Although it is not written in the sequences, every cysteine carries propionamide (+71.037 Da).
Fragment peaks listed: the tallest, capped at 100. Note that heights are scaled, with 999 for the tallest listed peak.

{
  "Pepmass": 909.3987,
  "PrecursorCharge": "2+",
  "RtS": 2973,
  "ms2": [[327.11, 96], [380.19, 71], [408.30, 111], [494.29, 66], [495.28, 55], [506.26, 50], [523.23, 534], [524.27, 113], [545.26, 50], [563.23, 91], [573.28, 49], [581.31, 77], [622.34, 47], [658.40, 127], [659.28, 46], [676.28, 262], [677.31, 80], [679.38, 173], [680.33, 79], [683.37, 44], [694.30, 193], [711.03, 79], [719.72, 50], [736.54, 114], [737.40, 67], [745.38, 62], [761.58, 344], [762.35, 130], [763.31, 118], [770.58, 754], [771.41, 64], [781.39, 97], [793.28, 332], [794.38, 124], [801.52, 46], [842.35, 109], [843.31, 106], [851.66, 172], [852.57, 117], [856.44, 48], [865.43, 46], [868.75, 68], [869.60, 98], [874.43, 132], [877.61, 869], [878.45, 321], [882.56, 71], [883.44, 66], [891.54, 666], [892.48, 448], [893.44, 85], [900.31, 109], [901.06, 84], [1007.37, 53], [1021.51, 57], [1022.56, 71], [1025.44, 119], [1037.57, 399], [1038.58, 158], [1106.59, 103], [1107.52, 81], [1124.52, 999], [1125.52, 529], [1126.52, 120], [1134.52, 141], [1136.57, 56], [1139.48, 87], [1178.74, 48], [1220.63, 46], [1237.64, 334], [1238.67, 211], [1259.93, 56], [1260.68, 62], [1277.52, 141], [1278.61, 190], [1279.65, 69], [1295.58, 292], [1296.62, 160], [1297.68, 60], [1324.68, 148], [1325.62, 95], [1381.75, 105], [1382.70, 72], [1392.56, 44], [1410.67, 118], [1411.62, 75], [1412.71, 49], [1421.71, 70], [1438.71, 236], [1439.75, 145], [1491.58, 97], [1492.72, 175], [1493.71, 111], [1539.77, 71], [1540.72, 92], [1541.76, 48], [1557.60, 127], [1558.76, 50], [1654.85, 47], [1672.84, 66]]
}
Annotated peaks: 1124.52 = y10; 770.58 = y15(2+); 523.23 = y4; 1125.52 = y10 M+1; 1037.57 = y9; 761.58 = y15-H2O(2+); 1237.64 = y11; 793.28 = y7; 1295.58 = b13; 676.28 = b7-H2O; 1438.71 = y14; 1238.67 = y11 M+1; 694.30 = b7; 1278.61 = b13-NH3; 679.38 = y6; 1296.62 = b13 M+1; 1038.58 = y9 M+1; 1324.68 = y12; 1439.75 = y14 M+1; 1277.52 = b13-H2O; 1557.60 = b15; 794.38 = y7 M+1; 1025.44 = b10; 1410.67 = b14; 524.27 = y4 M+1; 408.30 = y3; 900.31 = prec-H2O(2+); 1381.75 = y13; 1106.59 = y10-H2O; 781.39 = b8; 1325.62 = y12 M+1; 1540.72 = b15-NH3; 563.23 = b6-H2O; 1139.48 = b11; 680.33 = y6 M+1; 581.31 = b6; 1411.62 = b14 M+1; 380.19 = b3; 1539.77 = y15; 1421.71 = y14-NH3; 1279.65 = b13-NH3 M+1; 494.29 = b5; 1007.37 = b10-H2O; 1558.76 = b15 M+1; 506.26 = y4-NH3; 1541.76 = b15-NH3 M+1; 622.34 = y5; 1220.63 = y11-NH3; 1392.56 = b14-H2O
Shortlist: {"DYTGGSLSEDNGVDFNK": "99%"}
Modifications: none | Calculated mass: 1816.7752 Da | Mass error: +4.2 ppm | Matched intensity: 59% | Backbone bonds with an ion: 13 of 16 | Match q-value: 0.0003

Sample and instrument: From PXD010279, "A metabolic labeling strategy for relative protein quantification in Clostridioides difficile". The origin of the sample is Clostridioides difficile 630. Experimental condition: strain: 630Δerm; material: cells; extract: cytosolic protein fraction; medium: brain heart infusion (BHI) complex medium; time: late exponential phase; internal standard: 15N-labelled cells grown on 15N-CDCM. The sample was digested using trypsin. MS2 spectra: CID, acquired on LTQ Orbitrap Velos. Fragments were measured at unit resolution, so match them within 0.5 m/z.